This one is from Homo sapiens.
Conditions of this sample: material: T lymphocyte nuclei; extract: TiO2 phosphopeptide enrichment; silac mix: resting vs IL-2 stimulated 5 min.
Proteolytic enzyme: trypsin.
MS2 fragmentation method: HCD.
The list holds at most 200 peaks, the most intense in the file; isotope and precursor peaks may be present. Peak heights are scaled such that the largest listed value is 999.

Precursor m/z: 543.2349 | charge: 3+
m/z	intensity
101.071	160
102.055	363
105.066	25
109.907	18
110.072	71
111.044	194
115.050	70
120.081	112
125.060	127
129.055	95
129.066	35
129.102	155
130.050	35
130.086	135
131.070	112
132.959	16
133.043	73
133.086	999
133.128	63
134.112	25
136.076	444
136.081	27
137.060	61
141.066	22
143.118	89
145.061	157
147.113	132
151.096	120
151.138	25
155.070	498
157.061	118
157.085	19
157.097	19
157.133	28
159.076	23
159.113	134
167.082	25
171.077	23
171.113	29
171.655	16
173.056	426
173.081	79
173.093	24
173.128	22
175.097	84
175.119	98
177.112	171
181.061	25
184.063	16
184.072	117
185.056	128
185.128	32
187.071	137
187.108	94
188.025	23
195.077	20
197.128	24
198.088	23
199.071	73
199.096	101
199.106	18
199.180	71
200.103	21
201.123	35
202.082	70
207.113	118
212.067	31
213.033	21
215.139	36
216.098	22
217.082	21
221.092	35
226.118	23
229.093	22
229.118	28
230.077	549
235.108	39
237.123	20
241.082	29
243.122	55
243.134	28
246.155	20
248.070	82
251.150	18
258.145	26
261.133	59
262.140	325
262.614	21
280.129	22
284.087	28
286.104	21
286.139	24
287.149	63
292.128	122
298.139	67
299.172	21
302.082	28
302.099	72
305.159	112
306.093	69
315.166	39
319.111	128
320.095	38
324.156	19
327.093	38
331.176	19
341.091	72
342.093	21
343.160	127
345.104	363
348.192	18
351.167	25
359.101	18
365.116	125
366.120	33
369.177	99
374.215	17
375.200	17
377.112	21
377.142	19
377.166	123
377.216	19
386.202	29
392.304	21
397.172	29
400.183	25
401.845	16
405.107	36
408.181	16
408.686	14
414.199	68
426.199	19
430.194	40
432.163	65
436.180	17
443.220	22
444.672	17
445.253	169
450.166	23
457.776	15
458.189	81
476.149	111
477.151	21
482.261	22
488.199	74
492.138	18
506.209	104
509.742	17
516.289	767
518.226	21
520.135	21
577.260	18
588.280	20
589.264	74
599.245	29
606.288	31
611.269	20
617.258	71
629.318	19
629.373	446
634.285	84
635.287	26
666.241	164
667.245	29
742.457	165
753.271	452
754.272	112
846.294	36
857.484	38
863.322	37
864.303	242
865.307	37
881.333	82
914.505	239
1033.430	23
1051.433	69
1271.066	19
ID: NN[Deamidated]IAYGLQSC[Carbamidomethyl]EDDK, probable; alternatively N[Deamidated]NIAYGLQSC[Carbamidomethyl]EDDK, outside chance
Localization is not certain.
Modifications: deamidation on N2 and carbamidomethylation on C10 | Chemical formula: C66H102N18O28S | Error: -0.2 ppm | Matched intensity: 33% | Taxon: Homo sapiens | Measured neutral mass: 1626.683 Da | Residues whose order the peaks leave open: N1-N2
Matched peaks, taking the likeliest candidate: 101.071 imm Q; 102.055 imm E; 129.102 y(1)-H2O; 130.086 y(1)-NH3; 133.043 imm C(cam); 136.076 imm Y; 147.113 y(1); 202.082 a(2); 212.067 b(2)-H2O; 230.077 b(2); 262.140 y(2); 292.128 internal AYG; 299.172 internal GLQ; 315.166 a(3); 343.160 b(3); 348.192 internal IAY; 359.101 internal SC[Carbamidomethyl]E-H2O; 377.112 internal SC[Carbamidomethyl]E; 377.142 y(6)^2; 377.166 y(3); 386.202 a(4); 397.172 b(4)-NH3; 405.107 internal C[Carbamidomethyl]ED; 414.199 b(4); 432.163 y(7)-H2O^2; 488.199 y(4)-H2O; 492.138 internal SC[Carbamidomethyl]ED; 506.209 y(4); 520.135 internal C[Carbamidomethyl]EDD; 577.260 b(5); 599.245 y(10)-NH3^2; 606.288 a(6); 617.258 b(6)-NH3; 634.285 b(6); 635.287 b(6)+i; 666.241 y(5); 667.245 y(5)+i; 753.271 y(6); 754.272 y(6)+i; 863.322 y(7)-H2O; 864.303 y(7)-NH3; 865.307 y(7)-NH3+i; 881.333 y(7); 1033.430 y(9)-H2O; 1051.433 y(9)